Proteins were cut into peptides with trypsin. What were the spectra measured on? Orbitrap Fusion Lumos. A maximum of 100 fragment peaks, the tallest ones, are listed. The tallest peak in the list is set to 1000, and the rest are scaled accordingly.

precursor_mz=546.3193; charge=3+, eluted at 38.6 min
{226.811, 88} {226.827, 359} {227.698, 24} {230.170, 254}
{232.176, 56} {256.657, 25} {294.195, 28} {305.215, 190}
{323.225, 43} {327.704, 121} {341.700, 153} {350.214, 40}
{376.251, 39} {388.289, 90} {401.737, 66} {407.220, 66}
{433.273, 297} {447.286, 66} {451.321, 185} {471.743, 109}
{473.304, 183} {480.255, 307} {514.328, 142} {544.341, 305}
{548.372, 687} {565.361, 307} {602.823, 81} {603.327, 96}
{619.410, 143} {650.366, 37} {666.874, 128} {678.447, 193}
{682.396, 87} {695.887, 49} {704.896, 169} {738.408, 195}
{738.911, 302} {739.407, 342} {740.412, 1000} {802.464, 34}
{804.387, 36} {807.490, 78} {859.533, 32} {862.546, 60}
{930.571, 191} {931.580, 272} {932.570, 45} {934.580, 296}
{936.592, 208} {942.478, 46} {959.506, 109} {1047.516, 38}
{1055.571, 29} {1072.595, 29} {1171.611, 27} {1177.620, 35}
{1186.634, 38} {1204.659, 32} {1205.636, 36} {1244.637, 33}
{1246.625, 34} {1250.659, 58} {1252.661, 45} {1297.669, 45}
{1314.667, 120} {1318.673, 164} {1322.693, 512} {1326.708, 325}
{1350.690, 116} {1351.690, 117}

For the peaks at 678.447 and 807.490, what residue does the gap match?
Difference 129.043, in line with glutamate (E) (residue mass 129.043).

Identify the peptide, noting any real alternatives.
[+304.2071]-RTHMELGGK[+304.2071] [confident, 98%]

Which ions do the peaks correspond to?
305.215 whole tag; 341.700 b_3-NH3²⁺; 350.214 b_3²⁺; 407.220 b_4-NH3²⁺; 451.321 y_1; 471.743 b_5-NH3²⁺; 480.255 b_5²⁺; 565.361 y_3; 678.447 y_4; 682.396 b_3-NH3; 807.490 y_5; 942.478 b_5-NH3; 959.506 b_5; 1055.571 b_6-NH3; 1072.595 b_6; 1186.634 b_8

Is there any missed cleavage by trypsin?
It contains 1, located after R1.

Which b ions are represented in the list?
b3, b5, b6 and b8.

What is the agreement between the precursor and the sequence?
The error is -0.9 ppm, given a calculated m/z of 546.3198.

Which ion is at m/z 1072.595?
Ion: b_6. m/z: 1072.595. Corresponds to the first 6 residues (RTHMEL), charge 1+.